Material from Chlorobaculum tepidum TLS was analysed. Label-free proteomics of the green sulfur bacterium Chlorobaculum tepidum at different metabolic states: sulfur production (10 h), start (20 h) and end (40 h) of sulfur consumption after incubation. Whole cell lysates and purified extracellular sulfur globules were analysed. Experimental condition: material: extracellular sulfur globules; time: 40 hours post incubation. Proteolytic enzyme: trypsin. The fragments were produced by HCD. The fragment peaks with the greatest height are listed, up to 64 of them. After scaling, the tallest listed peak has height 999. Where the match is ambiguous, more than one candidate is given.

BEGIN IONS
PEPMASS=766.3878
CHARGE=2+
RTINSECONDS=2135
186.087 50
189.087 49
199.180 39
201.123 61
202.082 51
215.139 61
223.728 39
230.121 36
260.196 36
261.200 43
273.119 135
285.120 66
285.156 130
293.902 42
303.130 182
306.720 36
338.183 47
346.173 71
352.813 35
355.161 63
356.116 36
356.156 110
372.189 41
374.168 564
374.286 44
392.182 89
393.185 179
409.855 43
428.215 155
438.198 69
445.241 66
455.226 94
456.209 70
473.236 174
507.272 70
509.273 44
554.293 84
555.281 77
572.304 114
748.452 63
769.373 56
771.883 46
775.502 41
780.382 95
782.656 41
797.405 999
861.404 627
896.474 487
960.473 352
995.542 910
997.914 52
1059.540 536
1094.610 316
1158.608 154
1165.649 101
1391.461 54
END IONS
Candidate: TSNAVVVPM[+15.9949]QAGWR
Certainty: 0.90
Molecular formula: C66H106N20O20S
Precursor error: -0.2 ppm
Share of listed intensity explained: 78%
From protein: mannose-1-phosphate guanylyltransferase (CT0309, Q8KFL7)
Marked peaks:
  797.405 y7-CH4SO
  995.542 y9-CH4SO
  861.404 y7
  374.168 b4
  1059.540 y9
  896.474 y8-CH4SO
  960.473 y8
  1094.610 y10-CH4SO
  303.130 b3
  473.236 b5
  1158.608 y10
  273.119 int SNA
  285.156 int NAV
  572.304 b6
  356.156 b4-H2O
  1165.649 y11-CH4SO
  455.226 b5-H2O
  554.293 b6-H2O
  555.281 b6-NH3
  346.173 a4
  456.209 b5-NH3
  285.120 b3-H2O
  445.241 a5
  189.087 b2
  372.189 int SNAV